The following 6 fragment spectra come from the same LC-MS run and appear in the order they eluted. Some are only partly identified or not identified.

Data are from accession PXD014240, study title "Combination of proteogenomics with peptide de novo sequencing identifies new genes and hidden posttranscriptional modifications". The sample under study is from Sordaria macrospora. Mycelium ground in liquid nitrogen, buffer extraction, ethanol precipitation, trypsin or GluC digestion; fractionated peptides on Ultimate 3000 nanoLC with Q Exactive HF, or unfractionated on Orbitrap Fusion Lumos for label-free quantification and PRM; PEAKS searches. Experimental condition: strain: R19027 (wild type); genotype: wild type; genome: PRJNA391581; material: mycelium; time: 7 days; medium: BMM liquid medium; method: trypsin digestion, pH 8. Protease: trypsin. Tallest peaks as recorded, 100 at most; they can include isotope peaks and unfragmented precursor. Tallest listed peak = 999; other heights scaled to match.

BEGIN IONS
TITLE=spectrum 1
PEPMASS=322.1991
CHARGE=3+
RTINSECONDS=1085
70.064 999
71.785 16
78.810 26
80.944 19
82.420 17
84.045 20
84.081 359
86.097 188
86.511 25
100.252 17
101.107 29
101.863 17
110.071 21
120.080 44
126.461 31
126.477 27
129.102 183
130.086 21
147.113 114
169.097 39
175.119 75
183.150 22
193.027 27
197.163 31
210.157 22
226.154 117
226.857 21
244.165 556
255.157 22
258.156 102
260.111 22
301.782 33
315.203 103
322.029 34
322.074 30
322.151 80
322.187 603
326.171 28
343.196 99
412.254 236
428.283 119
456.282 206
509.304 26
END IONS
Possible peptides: no peptide assigned

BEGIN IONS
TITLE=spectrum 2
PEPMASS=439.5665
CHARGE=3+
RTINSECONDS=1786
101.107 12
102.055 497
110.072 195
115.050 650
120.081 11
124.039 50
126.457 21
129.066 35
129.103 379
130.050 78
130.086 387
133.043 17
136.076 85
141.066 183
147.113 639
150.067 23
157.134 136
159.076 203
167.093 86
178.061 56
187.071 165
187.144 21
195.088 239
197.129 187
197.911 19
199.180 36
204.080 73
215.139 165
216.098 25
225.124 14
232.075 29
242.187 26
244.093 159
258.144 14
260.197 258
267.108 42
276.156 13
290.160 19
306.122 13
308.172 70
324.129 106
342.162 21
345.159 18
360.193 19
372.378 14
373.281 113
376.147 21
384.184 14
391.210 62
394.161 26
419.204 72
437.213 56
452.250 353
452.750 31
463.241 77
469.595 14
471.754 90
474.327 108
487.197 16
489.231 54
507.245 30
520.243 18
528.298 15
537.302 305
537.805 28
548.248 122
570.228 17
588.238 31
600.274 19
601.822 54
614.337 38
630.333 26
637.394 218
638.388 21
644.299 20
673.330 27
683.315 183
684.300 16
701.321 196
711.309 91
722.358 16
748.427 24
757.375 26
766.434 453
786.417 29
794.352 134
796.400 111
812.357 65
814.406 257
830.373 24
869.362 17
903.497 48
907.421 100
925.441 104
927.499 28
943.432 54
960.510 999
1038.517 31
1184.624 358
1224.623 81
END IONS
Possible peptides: unassigned

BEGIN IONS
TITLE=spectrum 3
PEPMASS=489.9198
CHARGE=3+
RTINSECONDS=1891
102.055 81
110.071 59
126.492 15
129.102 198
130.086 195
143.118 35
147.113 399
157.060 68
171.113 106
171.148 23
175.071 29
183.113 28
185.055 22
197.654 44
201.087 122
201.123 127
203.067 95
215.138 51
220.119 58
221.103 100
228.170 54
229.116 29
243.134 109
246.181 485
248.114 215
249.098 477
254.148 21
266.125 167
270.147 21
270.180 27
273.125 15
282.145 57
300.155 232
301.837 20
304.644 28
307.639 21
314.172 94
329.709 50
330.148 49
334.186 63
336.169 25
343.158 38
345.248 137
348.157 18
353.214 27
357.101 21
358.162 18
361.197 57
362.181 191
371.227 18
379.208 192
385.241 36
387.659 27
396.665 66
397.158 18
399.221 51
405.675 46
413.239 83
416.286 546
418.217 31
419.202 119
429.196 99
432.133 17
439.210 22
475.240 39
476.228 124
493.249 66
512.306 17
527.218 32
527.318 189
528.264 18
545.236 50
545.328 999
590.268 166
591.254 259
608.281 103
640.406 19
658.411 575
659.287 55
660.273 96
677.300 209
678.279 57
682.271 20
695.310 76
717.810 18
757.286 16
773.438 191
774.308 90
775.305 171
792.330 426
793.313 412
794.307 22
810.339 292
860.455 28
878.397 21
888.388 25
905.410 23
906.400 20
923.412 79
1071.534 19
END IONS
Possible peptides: none found
A peptide near this m/z would explain some peaks: QHIGGNSDLEAVVK (3+, m/z 489.59): y1 147.113, y2 246.181, b2 266.125, y3 345.248, b3 379.208, y4 416.286, b5 493.249, y5 545.328, y6 658.411, y7 773.438

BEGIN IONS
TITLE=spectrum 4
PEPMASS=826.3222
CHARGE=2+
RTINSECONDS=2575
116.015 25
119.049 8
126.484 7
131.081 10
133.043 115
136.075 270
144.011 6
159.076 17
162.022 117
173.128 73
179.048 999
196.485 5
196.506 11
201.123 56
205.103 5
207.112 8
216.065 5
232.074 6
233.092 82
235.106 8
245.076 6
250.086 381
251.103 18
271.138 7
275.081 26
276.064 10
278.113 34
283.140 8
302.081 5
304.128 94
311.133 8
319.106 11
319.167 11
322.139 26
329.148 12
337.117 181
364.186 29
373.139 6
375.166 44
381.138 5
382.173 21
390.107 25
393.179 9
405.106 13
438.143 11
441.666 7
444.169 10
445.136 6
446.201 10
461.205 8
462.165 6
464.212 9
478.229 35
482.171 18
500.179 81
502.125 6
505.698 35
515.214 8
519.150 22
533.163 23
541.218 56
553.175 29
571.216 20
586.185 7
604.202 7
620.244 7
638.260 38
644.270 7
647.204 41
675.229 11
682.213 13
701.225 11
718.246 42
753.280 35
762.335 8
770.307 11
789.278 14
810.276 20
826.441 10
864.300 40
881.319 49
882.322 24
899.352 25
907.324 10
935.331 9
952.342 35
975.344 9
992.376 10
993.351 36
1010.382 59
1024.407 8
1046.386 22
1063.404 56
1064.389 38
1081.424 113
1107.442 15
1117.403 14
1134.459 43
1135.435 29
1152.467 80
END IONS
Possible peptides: unknown

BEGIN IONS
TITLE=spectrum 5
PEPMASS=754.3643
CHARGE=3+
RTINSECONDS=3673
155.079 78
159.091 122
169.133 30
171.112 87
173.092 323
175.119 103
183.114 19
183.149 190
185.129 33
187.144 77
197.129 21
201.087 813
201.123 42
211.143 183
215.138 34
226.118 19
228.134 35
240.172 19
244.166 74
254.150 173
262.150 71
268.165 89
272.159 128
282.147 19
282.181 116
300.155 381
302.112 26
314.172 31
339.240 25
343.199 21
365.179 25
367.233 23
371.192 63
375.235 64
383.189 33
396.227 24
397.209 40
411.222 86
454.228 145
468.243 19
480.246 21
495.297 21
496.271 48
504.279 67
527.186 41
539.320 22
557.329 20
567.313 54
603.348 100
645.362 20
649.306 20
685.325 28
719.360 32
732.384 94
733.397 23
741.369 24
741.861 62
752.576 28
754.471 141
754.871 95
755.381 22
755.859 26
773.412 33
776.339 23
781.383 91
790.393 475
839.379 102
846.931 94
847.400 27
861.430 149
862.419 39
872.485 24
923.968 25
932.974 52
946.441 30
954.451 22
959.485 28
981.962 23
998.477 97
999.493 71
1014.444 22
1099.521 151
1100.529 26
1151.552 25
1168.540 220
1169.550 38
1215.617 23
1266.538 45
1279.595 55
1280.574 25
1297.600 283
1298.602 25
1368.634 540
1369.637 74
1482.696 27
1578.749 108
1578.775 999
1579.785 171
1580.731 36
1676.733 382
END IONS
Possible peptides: no confident match

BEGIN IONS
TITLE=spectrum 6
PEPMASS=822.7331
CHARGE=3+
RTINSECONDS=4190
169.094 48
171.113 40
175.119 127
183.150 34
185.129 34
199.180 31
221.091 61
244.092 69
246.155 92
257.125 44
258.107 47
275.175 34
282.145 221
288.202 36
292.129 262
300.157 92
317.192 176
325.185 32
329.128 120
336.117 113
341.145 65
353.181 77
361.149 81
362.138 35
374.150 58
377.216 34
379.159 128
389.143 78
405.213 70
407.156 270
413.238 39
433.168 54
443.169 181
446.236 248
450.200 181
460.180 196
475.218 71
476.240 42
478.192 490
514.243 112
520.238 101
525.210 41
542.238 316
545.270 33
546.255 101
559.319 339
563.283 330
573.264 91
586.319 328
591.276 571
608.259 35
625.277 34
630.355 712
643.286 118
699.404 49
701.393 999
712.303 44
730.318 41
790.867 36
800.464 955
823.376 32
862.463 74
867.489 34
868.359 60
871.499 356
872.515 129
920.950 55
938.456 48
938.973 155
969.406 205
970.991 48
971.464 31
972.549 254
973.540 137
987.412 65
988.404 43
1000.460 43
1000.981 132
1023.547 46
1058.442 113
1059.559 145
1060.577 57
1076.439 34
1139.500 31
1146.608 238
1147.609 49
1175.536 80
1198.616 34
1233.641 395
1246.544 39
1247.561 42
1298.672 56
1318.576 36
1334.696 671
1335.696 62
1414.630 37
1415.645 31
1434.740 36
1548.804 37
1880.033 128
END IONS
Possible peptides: unidentified
A peptide near this m/z would explain some peaks: ANGYAIPAC(+57.02)NVTSSSTAVAALEAAR (3+, m/z 822.40): y1 175.119, y2 246.155, y3 317.192, y4 446.236, y5 559.319, y6 630.355, y7 701.393, y8 800.464, y9 871.499, y10 972.549, y12 1146.608, y13 1233.641, y14 1334.696